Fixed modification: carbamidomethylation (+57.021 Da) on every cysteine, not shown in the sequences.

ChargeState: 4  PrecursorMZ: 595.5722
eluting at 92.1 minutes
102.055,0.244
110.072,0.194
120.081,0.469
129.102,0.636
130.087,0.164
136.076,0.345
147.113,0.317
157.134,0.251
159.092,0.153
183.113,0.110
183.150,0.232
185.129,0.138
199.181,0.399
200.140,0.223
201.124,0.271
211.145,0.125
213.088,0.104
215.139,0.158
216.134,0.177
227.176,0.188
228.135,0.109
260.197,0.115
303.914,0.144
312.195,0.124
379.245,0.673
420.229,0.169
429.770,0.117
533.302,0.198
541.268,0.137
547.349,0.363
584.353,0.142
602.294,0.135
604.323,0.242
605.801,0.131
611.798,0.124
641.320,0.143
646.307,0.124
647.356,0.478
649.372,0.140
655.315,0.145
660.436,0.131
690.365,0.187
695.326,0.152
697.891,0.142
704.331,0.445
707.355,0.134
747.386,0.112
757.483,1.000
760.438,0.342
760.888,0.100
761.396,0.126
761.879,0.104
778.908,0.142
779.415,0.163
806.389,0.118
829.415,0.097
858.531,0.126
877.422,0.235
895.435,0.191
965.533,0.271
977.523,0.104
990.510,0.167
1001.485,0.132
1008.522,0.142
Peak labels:
147.113 y1 +K
547.349 y5
660.436 y6 +I
757.483 y7 +P
379.245 y7++
858.531 y8 +T
429.770 y8++
216.134 b2 +SK
602.294 b5 +EAW
704.331 b13++
541.268 b15+++ +IT
129.102 y1-H2O
130.087 y1-NH3
215.139 y4-NH3++
695.326 b13-H2O++
312.195 ITP internal
102.055 immonium E
120.081 immonium F
159.092 immonium W
Best match: SKEAWDAGKFASEITPITISVK isolated at M+1
ID confidence: fairly confident, 90%
Alternatives: none close
PTMs: none
Chemical formula: C108H172N26O34
Theoretical neutral mass: 2377.2529 Da
Cleavages seen: 8 of 21
Measured neutral mass: 2378.260 Da (M+1 peak)

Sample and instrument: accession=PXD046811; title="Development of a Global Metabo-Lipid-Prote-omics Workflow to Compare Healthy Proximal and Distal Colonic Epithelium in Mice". Organism of origin: Mus musculus. Recorded for this sample: genotype: wild type; health: healthy. Protein digestion was performed with trypsin. Spectra from Q Exactive HF-X, fragmentation method HCD.